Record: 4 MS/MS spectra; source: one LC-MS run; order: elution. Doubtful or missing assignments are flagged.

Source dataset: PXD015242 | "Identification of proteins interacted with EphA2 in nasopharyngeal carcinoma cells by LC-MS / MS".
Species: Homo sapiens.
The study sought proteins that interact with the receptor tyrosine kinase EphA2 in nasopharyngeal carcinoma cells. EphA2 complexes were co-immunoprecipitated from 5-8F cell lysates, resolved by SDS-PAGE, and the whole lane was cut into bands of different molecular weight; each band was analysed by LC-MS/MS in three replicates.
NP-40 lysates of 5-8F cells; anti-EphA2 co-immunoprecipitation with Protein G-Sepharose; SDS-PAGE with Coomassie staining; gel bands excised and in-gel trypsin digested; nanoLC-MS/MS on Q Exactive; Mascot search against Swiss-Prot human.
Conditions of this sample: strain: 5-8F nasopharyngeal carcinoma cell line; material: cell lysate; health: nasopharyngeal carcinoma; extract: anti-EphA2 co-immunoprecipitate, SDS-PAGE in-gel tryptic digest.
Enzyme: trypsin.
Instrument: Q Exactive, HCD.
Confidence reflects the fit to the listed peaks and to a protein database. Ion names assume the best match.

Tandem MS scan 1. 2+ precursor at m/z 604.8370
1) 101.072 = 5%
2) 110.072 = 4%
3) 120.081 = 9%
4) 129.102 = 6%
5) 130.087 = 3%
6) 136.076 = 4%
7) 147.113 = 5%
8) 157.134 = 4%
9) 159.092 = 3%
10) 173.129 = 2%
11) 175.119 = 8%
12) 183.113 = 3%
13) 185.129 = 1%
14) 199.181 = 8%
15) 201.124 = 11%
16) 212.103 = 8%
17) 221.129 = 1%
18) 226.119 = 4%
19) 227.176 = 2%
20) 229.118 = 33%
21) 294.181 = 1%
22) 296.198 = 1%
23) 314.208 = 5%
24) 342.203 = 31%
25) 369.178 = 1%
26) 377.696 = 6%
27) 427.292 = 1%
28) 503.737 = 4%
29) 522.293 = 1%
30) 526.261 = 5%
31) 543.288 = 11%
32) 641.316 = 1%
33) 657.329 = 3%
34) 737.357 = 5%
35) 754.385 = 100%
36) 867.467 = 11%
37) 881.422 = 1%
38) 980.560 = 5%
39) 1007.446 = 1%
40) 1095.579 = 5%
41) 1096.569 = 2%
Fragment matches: 175.119 y1, 543.288 y4, 657.329 y5, 754.385 y6, 377.696 y6^2, 867.467 y7, 980.560 y8, 1095.579 y9, 229.118 b2, 342.203 b3, 526.261 y4-17, 737.357 y6-17, 369.178 y6-17^2, 201.124 a2, 314.208 a3, 199.181 int(II-28), 212.103 int(PN), 226.119 int(PQ), 227.176 int(II), 101.072 Q immonium
Candidates:
1. IDIIPNPQE(me)R [fairly confident, 85%]
Share of listed intensity explained: 82%; Observed mass: 1207.659 Da

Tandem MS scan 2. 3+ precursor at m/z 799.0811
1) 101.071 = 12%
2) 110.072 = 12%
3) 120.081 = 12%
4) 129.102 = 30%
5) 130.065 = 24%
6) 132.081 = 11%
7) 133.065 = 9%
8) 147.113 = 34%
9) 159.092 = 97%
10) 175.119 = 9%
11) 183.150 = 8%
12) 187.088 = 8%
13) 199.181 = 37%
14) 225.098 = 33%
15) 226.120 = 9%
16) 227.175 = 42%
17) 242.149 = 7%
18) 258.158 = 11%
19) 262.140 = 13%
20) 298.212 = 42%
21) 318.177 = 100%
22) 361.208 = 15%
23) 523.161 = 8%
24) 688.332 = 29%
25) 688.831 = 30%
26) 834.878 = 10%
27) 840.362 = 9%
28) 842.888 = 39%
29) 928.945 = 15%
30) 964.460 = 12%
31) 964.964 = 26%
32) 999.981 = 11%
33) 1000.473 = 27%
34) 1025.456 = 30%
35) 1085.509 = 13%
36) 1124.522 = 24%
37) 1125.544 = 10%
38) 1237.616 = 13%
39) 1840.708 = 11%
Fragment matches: 175.119 y1, 318.177 y2, 688.332 y11^2, 928.945 y16^2, 964.460 y17^2, 999.981 y18^2, 227.175 b2, 298.212 b3, 199.181 a2, 242.149 int(AVA), 120.081 F immonium, 688.831 y11^2 iso1, 964.964 y17^2 iso1
Candidates:
1. LLAVAATAPPDAPNREEVFDE(me)R [tentative, 40%]
Observed mass: 2394.221 Da

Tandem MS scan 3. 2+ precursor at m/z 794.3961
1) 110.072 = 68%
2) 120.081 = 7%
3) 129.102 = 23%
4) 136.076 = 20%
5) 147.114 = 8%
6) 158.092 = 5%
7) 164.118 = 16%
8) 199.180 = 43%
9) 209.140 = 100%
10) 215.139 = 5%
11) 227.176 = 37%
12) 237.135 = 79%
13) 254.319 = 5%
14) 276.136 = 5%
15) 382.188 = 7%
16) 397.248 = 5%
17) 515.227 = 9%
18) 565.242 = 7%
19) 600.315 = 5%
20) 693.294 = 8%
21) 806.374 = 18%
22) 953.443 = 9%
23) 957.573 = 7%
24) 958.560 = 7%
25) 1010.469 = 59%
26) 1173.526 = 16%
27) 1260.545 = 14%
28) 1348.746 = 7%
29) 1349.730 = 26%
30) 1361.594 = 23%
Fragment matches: 565.242 y4, 693.294 y5, 806.374 y6, 953.443 y7, 1010.469 y8, 1173.526 y9, 1260.545 y10, 1361.594 y11, 227.176 b2, 158.092 y1-17, 397.248 b4-18, 199.180 a2, 215.139 int(LT), 120.081 F immonium, 136.076 Y immonium
Candidates:
1. LLTSYGFIQC(cam)SE(me)R [fairly confident, 85%]
Share of listed intensity explained: 43%; Source protein: Cold shock domain-containing protein E1 (CSDE1, O75534); Observed mass: 1586.778 Da

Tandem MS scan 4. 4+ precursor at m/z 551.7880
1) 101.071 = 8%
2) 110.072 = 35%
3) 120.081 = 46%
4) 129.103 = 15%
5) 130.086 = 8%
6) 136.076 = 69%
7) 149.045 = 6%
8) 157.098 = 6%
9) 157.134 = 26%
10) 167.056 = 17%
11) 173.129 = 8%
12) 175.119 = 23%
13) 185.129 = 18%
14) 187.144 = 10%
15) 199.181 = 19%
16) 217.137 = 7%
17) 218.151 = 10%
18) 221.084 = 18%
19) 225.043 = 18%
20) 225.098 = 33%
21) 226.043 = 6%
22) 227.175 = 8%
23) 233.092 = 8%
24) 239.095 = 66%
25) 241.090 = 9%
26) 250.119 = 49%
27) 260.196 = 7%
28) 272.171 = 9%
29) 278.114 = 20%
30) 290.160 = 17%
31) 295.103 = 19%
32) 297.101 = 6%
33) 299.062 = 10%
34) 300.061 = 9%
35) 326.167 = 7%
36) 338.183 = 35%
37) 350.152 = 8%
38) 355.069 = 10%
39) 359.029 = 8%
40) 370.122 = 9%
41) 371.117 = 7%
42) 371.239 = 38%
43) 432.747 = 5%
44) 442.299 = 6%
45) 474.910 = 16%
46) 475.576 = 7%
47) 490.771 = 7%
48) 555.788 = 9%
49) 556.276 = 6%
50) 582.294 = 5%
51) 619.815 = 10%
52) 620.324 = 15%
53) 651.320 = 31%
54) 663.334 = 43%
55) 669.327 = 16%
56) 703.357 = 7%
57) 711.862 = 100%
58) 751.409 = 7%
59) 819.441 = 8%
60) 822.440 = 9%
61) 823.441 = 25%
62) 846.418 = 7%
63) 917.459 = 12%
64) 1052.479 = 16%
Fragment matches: 175.119 y1, 272.171 y2, 371.239 y3, 555.788 y9^2, 619.815 y10^2, 663.334 y11^2, 711.862 y12^2, 474.910 y12^3, 225.098 b2, 338.183 b3, 582.294 b5, 669.327 b6, 917.459 b16^2, 819.441 y7-17, 703.357 y12-17^2, 651.320 b6-18, 326.167 b6-18^2, 101.071 Q immonium, 110.072 H immonium, 120.081 F immonium
Candidates:
1. HSLPFSLPSQME(me)PRPDVPR [leaning, 75%]
2. HSLPFSLPSQMEPRPD(me)VPR [doubtful, 5%]
Positional isomers that this scan does not fully resolve.
Observed mass: 2203.123 Da